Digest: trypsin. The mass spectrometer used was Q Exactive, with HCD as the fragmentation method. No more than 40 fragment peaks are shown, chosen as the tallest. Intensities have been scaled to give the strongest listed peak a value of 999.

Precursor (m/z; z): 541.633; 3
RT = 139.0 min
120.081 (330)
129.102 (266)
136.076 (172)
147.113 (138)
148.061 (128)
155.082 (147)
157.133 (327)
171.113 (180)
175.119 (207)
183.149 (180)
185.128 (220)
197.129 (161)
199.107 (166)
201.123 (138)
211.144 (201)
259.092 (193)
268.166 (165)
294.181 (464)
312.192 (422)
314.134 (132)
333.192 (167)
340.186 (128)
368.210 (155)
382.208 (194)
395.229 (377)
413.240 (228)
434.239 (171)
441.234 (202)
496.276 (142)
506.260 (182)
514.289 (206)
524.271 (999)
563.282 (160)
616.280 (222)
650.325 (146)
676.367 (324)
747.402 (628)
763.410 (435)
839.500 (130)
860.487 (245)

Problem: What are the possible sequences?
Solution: KHSPELAIALETWK
Posterior probability: 99%

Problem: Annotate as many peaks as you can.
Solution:
129.10,y1-H2O
147.11,y1
314.13,internal SPE
333.19,y2
340.19,internal PEL
382.21,b7^2+
434.24,y3
514.29,y9-NH3^2+
563.28,y4
676.37,y5
747.40,y6
763.41,b7
860.49,y7

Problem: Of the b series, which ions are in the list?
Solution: b7.

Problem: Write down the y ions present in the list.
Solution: y1, y2, y3, y4, y5, y6 and y7.

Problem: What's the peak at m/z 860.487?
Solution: m/z 860.487 is identified as y7, representing the last 7 residues (IALETWK), charge 1+.

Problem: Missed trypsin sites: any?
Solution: The sequence shows 1: after K1.